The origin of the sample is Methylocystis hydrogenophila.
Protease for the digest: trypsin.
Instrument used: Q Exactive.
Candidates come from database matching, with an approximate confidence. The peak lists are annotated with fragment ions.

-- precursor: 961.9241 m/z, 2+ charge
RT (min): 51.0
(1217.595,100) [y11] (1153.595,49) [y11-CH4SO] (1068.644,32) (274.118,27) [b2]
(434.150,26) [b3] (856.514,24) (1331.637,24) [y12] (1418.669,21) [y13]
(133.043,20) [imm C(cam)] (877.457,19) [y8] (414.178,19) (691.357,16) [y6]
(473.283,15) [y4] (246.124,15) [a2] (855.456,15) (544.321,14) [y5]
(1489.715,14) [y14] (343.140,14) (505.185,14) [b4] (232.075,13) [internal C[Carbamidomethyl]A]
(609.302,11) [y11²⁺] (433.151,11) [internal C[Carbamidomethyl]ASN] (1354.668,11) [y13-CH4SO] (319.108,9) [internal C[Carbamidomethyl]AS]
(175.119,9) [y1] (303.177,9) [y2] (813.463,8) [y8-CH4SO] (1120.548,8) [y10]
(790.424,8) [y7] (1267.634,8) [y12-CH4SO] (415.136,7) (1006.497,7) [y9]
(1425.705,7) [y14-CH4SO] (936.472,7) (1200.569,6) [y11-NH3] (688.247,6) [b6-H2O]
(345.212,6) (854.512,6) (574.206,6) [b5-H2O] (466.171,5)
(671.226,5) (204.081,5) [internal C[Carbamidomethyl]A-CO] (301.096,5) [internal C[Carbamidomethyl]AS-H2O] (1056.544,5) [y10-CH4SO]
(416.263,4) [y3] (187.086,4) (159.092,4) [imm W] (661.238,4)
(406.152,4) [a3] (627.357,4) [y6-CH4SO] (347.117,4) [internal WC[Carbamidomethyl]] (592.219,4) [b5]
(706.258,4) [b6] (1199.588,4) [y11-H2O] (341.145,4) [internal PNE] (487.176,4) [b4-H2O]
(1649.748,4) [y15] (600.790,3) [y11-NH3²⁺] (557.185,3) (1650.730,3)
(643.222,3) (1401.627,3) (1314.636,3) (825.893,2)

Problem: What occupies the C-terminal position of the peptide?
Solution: R (arginine).

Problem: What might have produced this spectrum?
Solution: SWC[Carbamidomethyl]ASNPNESVM[Oxidation]AGLQR, 99%

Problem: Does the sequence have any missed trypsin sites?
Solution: There are none.

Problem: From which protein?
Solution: HdeA/HdeB family protein (EHO51_11260, A0A3G8M5X2, Methylocystis rosea), residues 77 to 93.

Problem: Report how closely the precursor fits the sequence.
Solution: We calculate m/z 961.9278, so the error is -3.9 ppm.

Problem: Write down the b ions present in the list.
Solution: b2, b3, b4, b5 and b6.